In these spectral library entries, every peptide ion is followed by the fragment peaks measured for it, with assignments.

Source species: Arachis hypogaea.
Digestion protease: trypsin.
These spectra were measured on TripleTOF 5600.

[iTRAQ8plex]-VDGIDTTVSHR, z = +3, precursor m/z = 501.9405
106.064 23
110.068 88
136.074 32
138.036 23
141.089 25
141.101 26
143.098 28
145.108 26
147.109 37
158.086 23
159.102 28
175.118 60 y1
201.182 100
203.182 32
219.192 86
221.193 47
255.089 34
285.206 34
289.184 27
304.228 19
305.207 51
305.215 38 whole tag
312.174 11 y2
322.224 13
323.209 21
323.224 28
325.209 25
329.188 11
353.193 10
362.221 15
362.236 17
368.192 13
372.207 12
376.233 10
376.282 19 a1
382.177 15 y3-NH3
382.194 11
388.243 10
399.210 39 y3
404.267 25
404.292 23
405.280 25
420.229 16
434.251 11
436.242 12
442.274 11
451.305 28
451.326 45
457.248 13
475.321 13
498.280 50 y4
507.301 10
516.347 13
517.316 10
519.302 35 b2
519.341 13
523.341 14
532.333 17
534.324 11
548.369 12
552.354 13
558.321 10 b3-H2O
562.337 15
574.341 16
576.304 17
576.331 55 b3
590.349 15
599.311 30
599.355 13
619.403 13
635.383 15
635.852 13
636.325 11
637.361 22
654.358 15
660.403 12
661.425 19 a4
663.389 14
674.363 11
685.339 13
689.424 11 b4
690.419 13
700.379 22 y6
725.416 9
747.448 13
751.453 9
790.435 8
804.445 17 b5
805.421 11
815.405 40 y7
819.481 11
861.462 8
905.492 9 b6
944.529 8
953.599 16
1004.524 6
1009.568 11
1035.619 10
1147.695 5
1147.751 4
Confidence: 0.99

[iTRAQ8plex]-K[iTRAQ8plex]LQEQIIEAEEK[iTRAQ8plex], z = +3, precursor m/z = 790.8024
110.070 6
136.076 4
141.095 9
143.102 8
145.104 12
147.107 7
159.106 4
161.110 5
163.109 4
172.097 8
175.123 8
187.114 6
200.095 4
201.182 22
203.183 6
219.193 15
221.191 6
221.203 5
223.200 4
227.103 4
259.094 10
305.207 7
305.223 4
315.122 5
323.218 4
343.174 4
405.280 3
418.306 4
425.262 8
451.321 18 y1
489.837 4 b3 2+
490.327 4
533.324 8
548.375 4
562.352 5 y2-H2O
579.236 9
579.262 14
579.284 4
580.356 7 y2
611.334 5
661.425 3
674.926 10 b6 2+
675.451 3
678.386 5
687.408 7
689.402 3
689.428 4
691.380 4 y3-H2O
694.293 7
694.407 3
737.521 6 b1
738.432 3
777.434 4
780.449 7 y4
796.453 3
831.493 4 b9 2+
850.591 4 b2
859.406 4
892.473 10 y5-NH3
894.418 5
910.508 4
911.483 4
972.487 4
1002.563 7
1005.987 5
1006.013 5
1006.039 5
1022.565 8 y6
1033.569 5
1034.049 4
1048.497 6
1049.526 7
1069.580 7
1075.592 3
1107.702 7 b4
1114.625 3
1117.563 3
1163.532 5
1163.567 3
1174.609 6
1207.768 5 a5
1235.753 23 b5
1276.623 5
1276.695 4
1277.664 6
1320.848 7
1329.672 4
1349.834 4
1362.672 3
1374.786 6
1399.767 4
1461.919 9 b7
1569.812 7
1580.678 4
1580.818 100
1590.969 9 b8
2207.241 4
2220.061 7
2224.333 4
3159.341 9
Confidence: 0.99

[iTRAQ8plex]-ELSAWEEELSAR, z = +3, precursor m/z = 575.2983
130.065 21
132.082 28
136.074 36
141.095 17
143.102 17
145.101 18
158.094 29 y1-NH3
159.093 100 Imm-W
160.091 21
170.059 15
175.119 56 y1
187.089 17
201.182 46
203.183 15
219.193 27
246.155 15 y2
253.080 16
255.085 24
259.095 37
272.125 18
288.203 46
288.220 18
305.207 12
305.218 9
314.175 9
316.167 13 y3-NH3
323.232 7
324.110 7
333.194 30 y3
362.238 7
369.148 7
370.124 9 int. EEE-H2O
388.134 12 int. EEE
403.231 8
404.285 8
406.254 9 a1
418.296 17
429.241 6 y4-NH3
433.260 12
434.239 19
434.252 66 b1
434.265 28
446.265 9 y4
446.283 14
451.318 52
452.279 7
459.244 7
485.276 7
502.290 9
502.309 6
509.224 5
519.341 12 a2
519.365 6
529.324 5 b2-H2O
547.322 7
547.344 21 b2
548.332 9
548.392 7
550.371 5
557.297 8 y5-H2O
562.348 6
580.353 5
601.356 5
601.377 9
601.395 8
606.377 7 a3
616.355 26 b3-H2O
616.375 19
616.404 6
634.361 27 b3
634.394 15
675.372 8
677.402 10
686.335 7
686.352 6 y6-H2O
687.402 24 b4-H2O
693.441 5
704.354 36 y6
704.386 10
705.394 25
705.418 20 b4
705.445 5
710.379 5
764.421 8
766.424 5
770.421 6
797.392 8
815.406 9
816.389 5 y7-NH3
825.419 6
833.383 18
833.421 26
834.404 8
851.446 11
851.480 10
863.482 6
891.483 9 b5
905.478 8
1019.479 7 y8
1019.522 12
Confidence: 0.99